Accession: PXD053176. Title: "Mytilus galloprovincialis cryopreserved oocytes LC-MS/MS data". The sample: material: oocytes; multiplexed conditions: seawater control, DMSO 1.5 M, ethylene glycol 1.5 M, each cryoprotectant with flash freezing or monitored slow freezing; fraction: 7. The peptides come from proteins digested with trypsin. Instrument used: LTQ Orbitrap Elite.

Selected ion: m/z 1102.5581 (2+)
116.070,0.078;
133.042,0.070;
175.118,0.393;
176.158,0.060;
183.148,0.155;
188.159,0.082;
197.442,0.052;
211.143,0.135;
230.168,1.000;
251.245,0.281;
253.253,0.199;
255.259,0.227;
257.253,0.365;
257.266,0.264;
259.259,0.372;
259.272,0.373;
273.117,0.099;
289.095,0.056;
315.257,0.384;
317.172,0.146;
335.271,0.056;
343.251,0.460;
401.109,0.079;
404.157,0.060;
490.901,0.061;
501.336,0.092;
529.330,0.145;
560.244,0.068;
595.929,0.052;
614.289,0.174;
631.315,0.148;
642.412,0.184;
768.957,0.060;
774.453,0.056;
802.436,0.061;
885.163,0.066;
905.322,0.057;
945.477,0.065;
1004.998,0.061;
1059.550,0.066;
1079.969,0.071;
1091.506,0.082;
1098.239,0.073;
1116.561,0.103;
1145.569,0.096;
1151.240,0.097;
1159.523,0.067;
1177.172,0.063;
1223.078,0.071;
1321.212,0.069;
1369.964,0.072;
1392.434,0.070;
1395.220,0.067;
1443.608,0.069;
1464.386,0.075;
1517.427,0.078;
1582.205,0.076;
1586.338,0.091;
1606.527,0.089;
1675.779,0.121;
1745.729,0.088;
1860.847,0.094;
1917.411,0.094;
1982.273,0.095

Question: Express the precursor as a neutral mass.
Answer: Take the m/z, subtract 1.00728, multiply what remains by 2, and you get 2203.102 Da.

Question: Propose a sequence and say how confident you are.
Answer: [+229.1629]-LWLC[+57.0215]QEGLAC[+57.0215]LPLMDR
Confidence in the match: confident

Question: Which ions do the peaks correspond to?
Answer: immonium C(cam) at 133.042, y(1) at 175.118, intact tag at 230.168, y(2)-NH3 at 273.117, a(1) at 315.257, b(1) at 343.251, y(3)-NH3 at 404.157, a(2) at 501.336, b(2) at 529.330, y(5)-NH3 at 614.289, y(5) at 631.315, b(3) at 642.412, b(4) at 802.436, b(6) at 1059.550, b(7) at 1116.561, y(10) at 1145.569, y(14) at 1675.779

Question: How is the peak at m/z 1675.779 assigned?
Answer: The signal at m/z 1675.779 corresponds to y(14), namely the last 14 residues (LCQEGLACLPLMDR), charge 1+.

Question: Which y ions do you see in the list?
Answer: y1, y5, y10 and y14.

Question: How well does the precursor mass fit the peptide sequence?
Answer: Theoretical m/z 1102.5650; mass error -6.3 ppm.

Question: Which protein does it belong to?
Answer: Lysosomal-associated transmembrane protein (MGAL_10B015531, A0A8B6EY18), residues 161 to 176.